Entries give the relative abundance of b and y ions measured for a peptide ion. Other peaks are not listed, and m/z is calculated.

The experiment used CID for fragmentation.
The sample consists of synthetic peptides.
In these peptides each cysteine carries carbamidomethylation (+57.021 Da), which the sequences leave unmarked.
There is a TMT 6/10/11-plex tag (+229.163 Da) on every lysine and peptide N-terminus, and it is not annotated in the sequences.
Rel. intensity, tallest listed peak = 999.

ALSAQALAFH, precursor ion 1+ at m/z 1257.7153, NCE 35
414.291|30 <b2>
501.323|50 <b3>
572.361|60 <b4>
700.419|270 <b5>
757.399|10 <y7>
771.456|440 <b6>
844.431|30 <y8>
884.540|549 <b7>
955.577|999 <b8>
957.515|40 <y9>
1102.646|709 <b9>

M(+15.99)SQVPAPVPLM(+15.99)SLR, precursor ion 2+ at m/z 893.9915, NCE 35
592.296|235 <b3>
691.365|646 <b4>
732.407|235 <y6>
831.476|176 <y7>
859.455|118 <b6>
928.528|118 <y8>
1055.576|294 <b8>
1096.618|999 <y10>
1195.687|118 <y11>
1410.777|59 <y13>

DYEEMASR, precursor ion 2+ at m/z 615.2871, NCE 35
175.119|40 <y1>
262.151|30 <y2>
333.188|40 <y3>
345.197|420 <b1>
464.229|729 <y4>
508.260|130 <b2>
593.271|440 <y5>
637.303|470 <b3>
722.314|110 <y6>
766.346|999 <b4>
885.377|589 <y7>
897.386|430 <b5>
968.423|440 <b6>
1055.455|290 <b7>

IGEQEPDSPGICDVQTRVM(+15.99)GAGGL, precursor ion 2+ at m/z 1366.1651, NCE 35
529.318|143 <b3>
657.377|114 <b4>
746.866|143 <y14^2>
786.419|342 <b5>
998.499|999 <b7>
1005.515|29 <y10>
1056.515|57 <b17^2>
1085.531|143 <b8>
1104.583|143 <y11>
1106.049|86 <b18^2>
1179.567|86 <b19^2>
1219.610|57 <y12>
1239.605|29 <b10>
1243.596|86 <b21^2>
1300.618|57 <b23^2>
1549.746|86 <y15>
1627.747|228 <b13>
1646.799|86 <y16>
1726.816|29 <b14>
1733.831|371 <y17>
1945.911|114 <y19>

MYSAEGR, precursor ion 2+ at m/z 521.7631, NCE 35
175.119|60 <y1>
232.140|509 <y2>
361.211|130 <b1>
432.220|30 <y4>
524.274|20 <b2>
611.306|90 <b3>
682.315|420 <y6>
811.386|999 <b5>
868.407|130 <b6>

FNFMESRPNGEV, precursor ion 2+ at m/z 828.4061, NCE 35
377.239|128 <b1>
491.282|149 <b2>
515.246|149 <y5>
571.287|213 <b7^2>
619.813|21 <b8^2>
638.350|213 <b3>
640.290|85 <y11^2>
671.347|64 <y6>
676.835|149 <b9^2>
705.345|106 <b10^2>
758.379|999 <y7>
769.390|978 <b4>
887.422|106 <y8>
898.433|935 <b5>
985.465|128 <b6>
1018.462|128 <y9>
1141.566|128 <b7>
1165.531|128 <y10>
1279.574|234 <y11>
1409.683|21 <b10>

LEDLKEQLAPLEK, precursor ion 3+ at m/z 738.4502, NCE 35
343.254|50 <b1>
358.231|40 <y4^2>
376.276|120 <y1>
472.297|60 <b2>
505.318|80 <y2>
529.337|100 <b5^2>
587.324|440 <b3>
593.858|270 <b6^2>
618.402|50 <y3>
657.887|480 <b7^2>
700.408|250 <b4>
714.429|829 <b8^2>
715.455|999 <y4>
749.948|819 <b9^2>
757.471|50 <y9^2>
786.492|290 <y5>
798.474|30 <b10^2>
814.013|460 <y10^2>
855.016|40 <b11^2>
871.527|60 <y11^2>
899.576|100 <y6>
919.537|130 <b12^2>
936.048|150 <y12^2>
1027.635|150 <y7>
1156.677|40 <y8>
1186.708|10 <b6>
1427.851|20 <b8>
1498.888|30 <b9>

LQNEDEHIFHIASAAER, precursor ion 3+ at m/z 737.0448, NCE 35
223.622|10 <y4^2>
267.138|40 <y5^2>
304.162|20 <y2>
343.254|30 <b1>
359.198|10 <y7^2>
375.199|30 <y3>
427.728|100 <y8^2>
446.236|60 <y4>
471.313|20 <b2>
501.262|60 <y9^2>
533.268|180 <y5>
548.267|999 <b7^2>
557.804|60 <y10^2>
585.356|50 <b3>
604.305|999 <y6>
626.333|320 <y11^2>
678.343|370 <b9^2>
690.855|480 <y12^2>
714.398|200 <b4>
717.389|549 <y7>
746.873|360 <b10^2>
748.368|50 <y13^2>
803.415|330 <b11^2>
812.889|40 <y14^2>
829.425|659 <b5>
838.933|220 <b12^2>
854.448|649 <y8>
869.911|40 <y15^2>
882.449|20 <b13^2>
917.968|30 <b14^2>
933.940|20 <y16^2>
953.486|70 <b15^2>
958.468|529 <b6>
1001.516|849 <y9>
1018.008|170 <b16^2>
1095.527|140 <b7>
1114.600|160 <y10>
1208.611|120 <b8>
1355.679|40 <b9>

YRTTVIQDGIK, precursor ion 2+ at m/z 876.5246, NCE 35
376.276|200 <y1>
546.381|859 <y3>
549.335|20 <b2>
603.838|90 <b8^2>
632.348|60 <b9^2>
661.408|70 <y4>
680.411|20 <y10^2>
688.890|20 <b10^2>
789.467|80 <y5>
850.498|40 <b5>
902.551|40 <y6>
963.582|40 <b6>
1001.619|20 <y7>
1091.641|40 <b7>
1102.667|30 <y8>
1203.715|20 <y9>
1206.668|999 <b8>
1263.689|20 <b9>
1359.816|20 <y10>
1376.774|130 <b10>

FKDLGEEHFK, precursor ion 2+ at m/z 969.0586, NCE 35
376.276|160 <y1>
377.239|50 <b1>
523.344|230 <y2>
574.839|10 <b6^2>
639.361|40 <b7^2>
660.403|320 <y3>
707.890|80 <b8^2>
734.497|110 <b2>
780.943|170 <y9^2>
789.446|200 <y4>
849.523|999 <b3>
918.488|50 <y5>
962.608|20 <b4>
975.510|70 <y6>
1019.629|40 <b5>
1088.594|779 <y7>
1148.672|240 <b6>
1203.621|120 <y8>
1277.714|300 <b7>
1414.773|220 <b8>
1560.879|50 <y9>
1561.842|170 <b9>

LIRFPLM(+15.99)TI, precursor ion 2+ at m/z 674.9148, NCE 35
233.150|164 <y2>
343.254|527 <b1>
380.185|145 <y3>
428.784|200 <b5^2>
447.249|54 <y7^2>
456.338|309 <b2>
485.326|381 <b6^2>
493.269|91 <y4>
503.791|36 <y8^2>
558.844|690 <b7^2>
590.322|400 <y5>
609.367|999 <b8^2>
612.439|472 <b3>
737.390|164 <y6>
759.508|381 <b4>
856.561|36 <b5>
893.491|272 <y7>
969.645|381 <b6>
1006.575|472 <y8>
1116.680|200 <b7>
1217.728|18 <b8>